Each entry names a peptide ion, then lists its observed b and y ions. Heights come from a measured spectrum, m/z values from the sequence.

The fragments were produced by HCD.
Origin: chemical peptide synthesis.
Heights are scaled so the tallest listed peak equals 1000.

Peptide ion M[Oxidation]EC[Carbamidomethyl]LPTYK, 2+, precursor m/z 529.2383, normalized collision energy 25
147.113;170(y1+) 277.085;320(b2+) 310.176;150(y2+) 391.199;50(y6++) 411.224;130(y3+) 437.116;300(b3+)
508.277;1000(y4+) 550.200;160(b4+) 621.361;380(y5+) 748.300;40(b6+) 781.391;920(y6+) 910.434;230(y7+)

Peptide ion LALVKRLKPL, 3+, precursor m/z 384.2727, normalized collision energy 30
132.102;40(y1+) 185.128;260(b2+) 229.155;1000(y2+) 357.250;40(y3+) 377.769;90(y6++) 427.303;330(y7++)
461.832;20(b8++) 483.845;600(y8++) 510.358;70(b9++) 519.363;1000(y9++) 626.435;60(y5+) 681.477;10(b6+)
754.530;170(y6+) 853.598;150(y7+)

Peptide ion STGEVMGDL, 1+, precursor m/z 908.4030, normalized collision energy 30
132.102;40(y1+) 189.087;170(b2+) 246.108;70(b3+) 247.129;140(y2+) 304.150;140(y3+) 375.151;1000(b4+)
435.191;340(y4+) 474.219;580(b5+) 534.259;120(y5+) 605.260;130(b6+) 662.281;50(b7+) 777.308;70(b8+)

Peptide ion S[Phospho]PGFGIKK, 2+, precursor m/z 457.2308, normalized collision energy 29
147.113;320(y1+) 265.058;110(b2+) 275.208;170(y2+) 296.694;40(y5++) 322.080;40(b3+) 325.205;30(y6++)
373.732;890(y7++) 388.292;30(y3+) 445.313;230(y4+) 592.382;1000(y5+) 649.403;510(y6+) 746.456;200(y7+)

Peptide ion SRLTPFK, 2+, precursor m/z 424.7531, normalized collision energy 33
147.113;470(y1+) 229.640;60(b4++) 244.140;70(b2+) 278.166;80(b5++) 294.181;100(y2+) 357.224;60(b3+)
391.234;110(y3+) 458.272;1000(b4+) 492.282;10(y4+) 555.325;10(b5+) 702.393;290(b6+)

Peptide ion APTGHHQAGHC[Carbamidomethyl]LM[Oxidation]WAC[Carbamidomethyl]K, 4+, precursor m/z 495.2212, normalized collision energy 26
147.113;21(y1+) 169.097;113(b2+) 301.146;21(b6++) 307.143;31(y2+) 378.181;31(y3+) 385.502;31(b11+++)
423.196;21(b12+++) 464.225;21(b5+) 472.208;52(b13+++) 492.709;52(y7++) 497.734;21(b10++) 505.553;134(y12+++)
534.235;21(b14+++) 551.240;82(y13+++) 561.238;21(y8++) 564.260;72(y4+) 570.247;124(y14+++) 577.749;21(b11++)
589.749;21(y9++) 603.929;1000(y15+++) 625.267;82(y10++) 636.280;660(y16+++) 689.297;62(y11++) 707.809;21(b13++)
711.295;93(y5+) 757.826;62(y12++) 800.848;21(b14++) 824.379;31(y6+) 984.410;31(y7+)

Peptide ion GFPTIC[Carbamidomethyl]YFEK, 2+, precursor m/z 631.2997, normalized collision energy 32
147.113;150(y1+) 205.097;100(b2+) 276.155;80(y2+) 302.150;10(b3+) 423.224;160(y3+) 430.205;20(y6++)
529.255;1000(y8++) 586.287;150(y4+) 746.318;480(y5+) 859.402;560(y6+) 960.450;660(y7+) 1057.502;430(y8+)

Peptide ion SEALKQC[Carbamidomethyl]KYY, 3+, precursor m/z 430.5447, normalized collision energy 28
182.081;290(y1+) 217.082;350(b2+) 288.119;50(b3+) 345.145;140(y2+) 409.197;30(b7++) 445.215;270(y6++)
473.239;30(y3+) 501.758;160(y7++) 537.276;1000(y8++) 554.776;30(b9++) 601.797;120(y9++) 633.270;80(y4+)
761.329;110(y5+) 889.424;160(y6+)

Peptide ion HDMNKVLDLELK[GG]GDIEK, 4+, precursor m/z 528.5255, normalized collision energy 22
147.113;170(y1+) 276.155;60(y2+) 363.174;180(b6++) 389.239;80(y3+) 402.217;300(y6++) 419.716;70(b7++)
458.759;310(y7++) 477.229;240(b8++) 495.943;80(y12+++) 517.605;410(b12+++) 523.280;280(y8++) 533.771;210(b9++)
561.288;1000(y5+) 574.954;80(b14+++) 579.822;220(y9++) 598.292;490(b10++) 620.336;80(y15+++) 626.271;120(b5+)
637.335;140(y10++) 654.834;500(b11++) 655.663;140(b16+++) 658.679;90(y16+++) 693.877;300(y11++) 743.412;180(y12++)
803.426;240(y6+) 804.414;90(b13++)